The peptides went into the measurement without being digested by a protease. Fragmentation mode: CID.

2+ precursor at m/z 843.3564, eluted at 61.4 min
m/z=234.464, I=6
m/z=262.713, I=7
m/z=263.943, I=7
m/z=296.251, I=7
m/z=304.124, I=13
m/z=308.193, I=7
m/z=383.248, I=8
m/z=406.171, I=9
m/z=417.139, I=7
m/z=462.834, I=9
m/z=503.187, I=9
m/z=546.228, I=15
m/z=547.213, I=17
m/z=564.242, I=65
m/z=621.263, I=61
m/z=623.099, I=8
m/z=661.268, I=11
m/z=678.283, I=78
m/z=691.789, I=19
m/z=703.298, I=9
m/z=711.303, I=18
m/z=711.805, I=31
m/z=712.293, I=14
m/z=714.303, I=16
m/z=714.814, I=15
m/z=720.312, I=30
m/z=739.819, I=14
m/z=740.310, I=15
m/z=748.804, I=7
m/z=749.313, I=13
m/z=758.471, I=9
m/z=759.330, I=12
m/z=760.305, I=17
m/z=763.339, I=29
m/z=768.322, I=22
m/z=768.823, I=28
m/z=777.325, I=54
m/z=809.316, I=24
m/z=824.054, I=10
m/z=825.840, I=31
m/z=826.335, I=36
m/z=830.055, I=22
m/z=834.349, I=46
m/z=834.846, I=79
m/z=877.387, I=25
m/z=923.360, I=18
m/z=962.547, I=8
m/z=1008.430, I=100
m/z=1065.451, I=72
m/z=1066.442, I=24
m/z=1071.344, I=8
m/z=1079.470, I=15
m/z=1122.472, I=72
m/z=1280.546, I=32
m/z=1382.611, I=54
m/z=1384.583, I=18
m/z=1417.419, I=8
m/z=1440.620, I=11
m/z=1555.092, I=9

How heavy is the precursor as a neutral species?
1684.698 Da = 2 × (m/z − 1.00728).

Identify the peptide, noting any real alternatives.
SGNFGGSRNMGGPYGGGN - 0.99

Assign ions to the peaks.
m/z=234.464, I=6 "?"
m/z=262.713, I=7 "?"
m/z=263.943, I=7 "?"
m/z=296.251, I=7 "?"
m/z=304.124, I=13 "y4"
m/z=308.193, I=7 "?"
m/z=383.248, I=8 "?"
m/z=406.171, I=9 "b4"
m/z=417.139, I=7 "?"
m/z=462.834, I=9 "?"
m/z=503.187, I=9 "b6-NH3"
m/z=546.228, I=15 "?"
m/z=547.213, I=17 "y6-NH3"
m/z=564.242, I=65 "y6"
m/z=621.263, I=61 "y7"
m/z=623.099, I=8 "?"
m/z=661.268, I=11 "y8-NH3"
m/z=678.283, I=78 "y8"
m/z=691.789, I=19 "b14^2"
m/z=703.298, I=9 "?"
m/z=711.303, I=18 "b15-H2O^2"
m/z=711.805, I=31 "b15-NH3^2"
m/z=712.293, I=14 "?"
m/z=714.303, I=16 "y15^2"
m/z=714.814, I=15 "?"
m/z=720.312, I=30 "b15^2"
m/z=739.819, I=14 "b16-H2O^2"
m/z=740.310, I=15 "b16-NH3^2"
m/z=748.804, I=7 "?"
m/z=749.313, I=13 "?"
m/z=758.471, I=9 "?"
m/z=759.330, I=12 "?"
m/z=760.305, I=17 "?"
m/z=763.339, I=29 "b8"
m/z=768.322, I=22 "b17-H2O^2"
m/z=768.823, I=28 "b17-NH3^2"
m/z=777.325, I=54 "b17^2"
m/z=809.316, I=24 "y9"
m/z=824.054, I=10 "?"
m/z=825.840, I=31 "?"
m/z=826.335, I=36 "?"
m/z=830.055, I=22 "?"
m/z=834.349, I=46 "prec-H2O^2"
m/z=834.846, I=79 "prec-NH3^2"
m/z=877.387, I=25 "b9"
m/z=923.360, I=18 "y10"
m/z=962.547, I=8 "?"
m/z=1008.430, I=100 "b10"
m/z=1065.451, I=72 "b11"
m/z=1066.442, I=24 "?"
m/z=1071.344, I=8 "?"
m/z=1079.470, I=15 "y11"
m/z=1122.472, I=72 "b12"
m/z=1280.546, I=32 "y14"
m/z=1382.611, I=54 "b14"
m/z=1384.583, I=18 "?"
m/z=1417.419, I=8 "?"
m/z=1440.620, I=11 "?"
m/z=1555.092, I=9 "?"